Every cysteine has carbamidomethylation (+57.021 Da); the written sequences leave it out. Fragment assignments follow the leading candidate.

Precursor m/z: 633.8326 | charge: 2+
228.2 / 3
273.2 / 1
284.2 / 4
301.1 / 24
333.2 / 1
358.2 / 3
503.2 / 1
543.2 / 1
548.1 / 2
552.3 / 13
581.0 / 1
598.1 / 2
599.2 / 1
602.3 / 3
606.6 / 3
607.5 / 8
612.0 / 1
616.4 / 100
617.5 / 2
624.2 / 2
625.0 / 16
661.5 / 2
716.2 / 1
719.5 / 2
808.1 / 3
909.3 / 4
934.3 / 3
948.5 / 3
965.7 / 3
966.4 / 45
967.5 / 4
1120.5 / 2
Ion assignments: {"333.2": "y2", "909.3": "y7", "966.4": "y8", "552.3": "y9^2", "301.1": "b2", "358.2": "b3", "934.3": "b8", "1120.5": "b9", "948.5": "y8-H2O", "625.0": "p-H2O^2", "967.5": "y8 isotope"}
Interpretation: YHGTFLNTWK
P(correct): 0.99
Could also be: none
Formula: C61H83N15O15
Precursor mass error: +24.7 ppm
Bond coverage: 5 of 9
Taxon: Oryza sativa
Neutral mass: 1265.651 Da

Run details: The sample was obtained from Oryza sativa. Peptides were produced with trypsin as the protease. These spectra were measured on LTQ Orbitrap. Low-resolution MS/MS; allow 0.5 m/z on fragment masses.